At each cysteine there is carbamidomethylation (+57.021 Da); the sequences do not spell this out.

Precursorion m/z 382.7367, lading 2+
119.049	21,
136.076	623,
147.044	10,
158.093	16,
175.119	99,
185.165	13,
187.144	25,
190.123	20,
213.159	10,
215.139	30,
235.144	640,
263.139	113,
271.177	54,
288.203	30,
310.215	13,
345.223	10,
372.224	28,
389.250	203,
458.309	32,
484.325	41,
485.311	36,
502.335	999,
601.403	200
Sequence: YVITIR
Confidence in the match: likely, 70%
Also possible: YVLTIR (long shot, 30%)
The I/L forms fit the peaks equally well.
Neutral mass: 763.459 Da
Labelled peaks, assuming the first: 502.335: y4, 235.144: a2, 136.076: immonium Y, 389.250: y3, 601.403: y5, 263.139: b2, 175.119: y1, 271.177: y2-17, 484.325: y4-18, 485.311: y4-17, 288.203: y2, 215.139: internal IT, 372.224: y3-17, 187.144: internal IT-28, 158.093: y1-17, 185.165: internal VI-28, 213.159: internal VI

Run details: Origin (species): Homo sapiens. Proteolytic enzyme: trypsin. Frag. method: HCD.